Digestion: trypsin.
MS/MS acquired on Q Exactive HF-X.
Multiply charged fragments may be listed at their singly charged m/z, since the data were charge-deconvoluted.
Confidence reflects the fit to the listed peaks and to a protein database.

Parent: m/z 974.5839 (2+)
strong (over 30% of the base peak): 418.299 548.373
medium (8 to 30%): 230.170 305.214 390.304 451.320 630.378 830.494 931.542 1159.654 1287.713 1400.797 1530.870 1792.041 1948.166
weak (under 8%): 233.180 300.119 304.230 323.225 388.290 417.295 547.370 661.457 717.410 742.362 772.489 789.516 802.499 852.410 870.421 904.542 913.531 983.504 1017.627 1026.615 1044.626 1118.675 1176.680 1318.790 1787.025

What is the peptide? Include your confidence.
[TMTpro]-LPDSITLDQIPK[TMTpro], firm, 99%

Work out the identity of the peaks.
451.32 (y1); 548.37 (y2); 661.46 (y3); 789.52 (y4); 904.54 (y5); 1017.63 (y6); 1118.68 (y7); 1318.79 (y9); 1530.87 (y11); 418.30 (b1); 630.38 (b3); 717.41 (b4); 830.49 (b5); 931.54 (b6); 1044.63 (b7); 1159.65 (b8); 1287.71 (b9); 1400.80 (b10); 772.49 (y4-NH3); 913.53 (b6-H2O); 1026.62 (b7-H2O); 390.30 (a1); 802.50 (a5); 1948.17 (precursor); 300.12 (internal PDS); 305.21 (tag ion)

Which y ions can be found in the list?
y1, y2, y3, y4, y5, y6, y7, y9 and y11.

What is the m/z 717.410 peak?
You are looking at b4 at m/z 717.410, which corresponds to the first 4 residues (LPDS), charge 1+.